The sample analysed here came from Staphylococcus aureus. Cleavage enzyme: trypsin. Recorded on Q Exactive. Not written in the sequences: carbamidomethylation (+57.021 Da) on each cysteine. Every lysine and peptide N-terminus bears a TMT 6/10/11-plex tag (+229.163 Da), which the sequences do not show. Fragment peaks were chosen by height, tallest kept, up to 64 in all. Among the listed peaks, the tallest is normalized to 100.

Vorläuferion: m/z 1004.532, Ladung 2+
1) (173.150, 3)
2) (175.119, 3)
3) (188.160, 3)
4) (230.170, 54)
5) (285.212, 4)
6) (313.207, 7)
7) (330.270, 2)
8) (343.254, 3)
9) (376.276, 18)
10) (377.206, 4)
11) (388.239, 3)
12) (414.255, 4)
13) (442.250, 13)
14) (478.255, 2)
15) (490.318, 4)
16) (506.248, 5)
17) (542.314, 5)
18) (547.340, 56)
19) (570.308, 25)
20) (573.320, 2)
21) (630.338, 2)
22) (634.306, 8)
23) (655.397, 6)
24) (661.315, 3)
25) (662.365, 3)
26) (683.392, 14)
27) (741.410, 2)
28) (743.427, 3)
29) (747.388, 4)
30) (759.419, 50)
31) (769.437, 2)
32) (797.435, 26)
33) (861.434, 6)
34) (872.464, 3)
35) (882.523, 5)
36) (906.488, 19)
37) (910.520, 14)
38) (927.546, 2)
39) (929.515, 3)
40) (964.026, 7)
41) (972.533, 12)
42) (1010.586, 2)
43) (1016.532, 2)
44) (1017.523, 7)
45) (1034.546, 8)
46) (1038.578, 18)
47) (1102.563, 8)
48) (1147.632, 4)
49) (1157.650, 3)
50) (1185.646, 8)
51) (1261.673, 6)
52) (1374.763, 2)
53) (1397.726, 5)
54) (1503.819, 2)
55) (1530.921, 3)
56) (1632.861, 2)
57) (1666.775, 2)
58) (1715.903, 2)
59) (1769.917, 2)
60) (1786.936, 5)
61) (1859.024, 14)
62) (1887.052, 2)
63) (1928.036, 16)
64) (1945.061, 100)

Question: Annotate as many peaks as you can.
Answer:
- 376.276: y1 +K
- 490.318: y2 +N
- 547.340: y3 +G
- 662.365: y4 +D
- 759.419: y5 +P
- 906.488: y6 +F
- 1034.546: y7 +Q
- 1147.632: y8 +I
- 1261.673: y9 +N
- 1374.763: y10 +I
- 377.206: b1 +M(+15.99)
- 506.248: b2 +E
- 634.306: b3 +Q
- 747.388: b4 +I
- 861.434: b5 +N
- 741.410: y5-H2O
- 1016.532: y7-H2O
- 1017.523: y7-NH3
- 442.250: b2-CH4SO
- 570.308: b3-CH4SO
- 683.392: b4-CH4SO
- 797.435: b5-CH4SO
- 910.520: b6-CH4SO
- 1038.578: b7-CH4SO
- 1185.646: b8-CH4SO
- 1397.726: b10-CH4SO
- 478.255: a2
- 972.533: prec-CH4SO²⁺
- 230.170: intact tag

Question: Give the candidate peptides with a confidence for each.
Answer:
1. M(+15.99)EQINIQFPDGNK - firm, 99%

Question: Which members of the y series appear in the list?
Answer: y1, y2, y3, y4, y5, y6, y7, y8, y9 and y10.

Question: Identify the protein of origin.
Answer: Threonine--tRNA ligase (thrS, P67584), residues 1 to 13.

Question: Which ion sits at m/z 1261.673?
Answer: Ion: y9. m/z: 1261.673. Corresponds to the last 9 residues (NIQFPDGNK), charge 1+.

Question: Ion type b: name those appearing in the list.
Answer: b1, b2, b3, b4 and b5.